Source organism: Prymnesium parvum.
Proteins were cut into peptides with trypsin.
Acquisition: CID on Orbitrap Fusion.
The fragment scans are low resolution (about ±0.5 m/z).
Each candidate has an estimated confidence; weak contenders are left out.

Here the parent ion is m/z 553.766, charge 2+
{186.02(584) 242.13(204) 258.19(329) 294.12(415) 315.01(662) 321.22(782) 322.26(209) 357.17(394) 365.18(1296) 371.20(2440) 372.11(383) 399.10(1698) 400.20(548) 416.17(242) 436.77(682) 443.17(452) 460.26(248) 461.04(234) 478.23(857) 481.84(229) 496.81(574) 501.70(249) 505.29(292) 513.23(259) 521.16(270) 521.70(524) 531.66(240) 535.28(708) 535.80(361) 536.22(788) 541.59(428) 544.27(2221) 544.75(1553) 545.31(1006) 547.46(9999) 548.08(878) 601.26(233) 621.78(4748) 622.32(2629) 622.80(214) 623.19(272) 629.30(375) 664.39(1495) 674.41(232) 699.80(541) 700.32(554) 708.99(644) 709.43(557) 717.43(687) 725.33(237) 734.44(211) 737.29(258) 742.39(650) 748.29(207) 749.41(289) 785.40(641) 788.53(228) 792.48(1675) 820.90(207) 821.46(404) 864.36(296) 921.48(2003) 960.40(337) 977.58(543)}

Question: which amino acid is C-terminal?
Lysine (K).

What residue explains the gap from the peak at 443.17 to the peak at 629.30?
The residue matching the gap of 186.13 is tryptophan (W), residue mass 186.08.

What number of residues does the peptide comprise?
Number of residues: 9.

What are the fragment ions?
| m/z | ion |
|---|---|
| 294.12 | y2 +M(+15.99)K |
| 365.18 | y3 +A |
| 478.23 | y4 +L |
| 664.39 | y5 +W |
| 792.48 | y6 +Q |
| 921.48 | y7 +E |
| 496.81 | y8 2+ +A |
| 186.02 | b2 +NA |
| 443.17 | b4 +EQ |
| 629.30 | b5 +W |
| 742.39 | b6 +L |
| 960.40 | b8 +AM(+15.99) |
| 460.26 | y4-H2O |
| 725.33 | b6-NH3 |
| 601.26 | a5 |
| 785.40 | a7 |
| 544.75 | precursor-H2O 2+ |

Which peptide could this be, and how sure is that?
1) NAEQWLAM(+15.99)K	very strong, 99%

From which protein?
Proteasome activator PA28 C-terminal domain-containing protein (AB1Y20_011369, A0AB34IMN9), residues 82 to 90.